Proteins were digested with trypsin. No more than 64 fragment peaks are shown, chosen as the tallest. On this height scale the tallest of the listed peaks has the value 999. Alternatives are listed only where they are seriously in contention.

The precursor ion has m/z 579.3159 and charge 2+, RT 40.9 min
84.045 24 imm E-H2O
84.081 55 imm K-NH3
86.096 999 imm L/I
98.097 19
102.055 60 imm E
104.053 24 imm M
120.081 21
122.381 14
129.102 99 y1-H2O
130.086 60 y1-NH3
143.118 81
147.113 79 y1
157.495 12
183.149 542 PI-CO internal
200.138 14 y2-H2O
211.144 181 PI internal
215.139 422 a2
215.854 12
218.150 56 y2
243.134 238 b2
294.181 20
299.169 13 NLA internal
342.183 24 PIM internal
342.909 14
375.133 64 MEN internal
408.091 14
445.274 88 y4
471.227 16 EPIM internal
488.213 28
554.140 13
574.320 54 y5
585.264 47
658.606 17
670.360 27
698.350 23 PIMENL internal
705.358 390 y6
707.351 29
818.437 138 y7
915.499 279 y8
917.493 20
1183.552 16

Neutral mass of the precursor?
A neutral mass of 1156.617 Da follows from (m/z − 1.00728) × 2.

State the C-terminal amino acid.
Lysine [K].

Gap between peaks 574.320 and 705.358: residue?
Measured gap 131.038 versus residue mass 131.040: a match to methionine (M).

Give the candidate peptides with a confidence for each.
IEPIMENLAK (99%)

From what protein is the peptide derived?
DUF953 domain-containing protein (C2R72_00835, A0A2T6Q139, Helicobacter pylori), residues 34 to 43 (shared; other genes: 17).

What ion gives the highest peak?
At m/z 86.096 the ion is imm L/I, which denotes the immonium ion of leucine or isoleucine.

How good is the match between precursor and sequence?
Theory gives m/z 579.3154; the error is then +0.9 ppm.

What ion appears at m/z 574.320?
The ion at m/z 574.320 is y5, corresponding to the last 5 residues (ENLAK), charge 1+.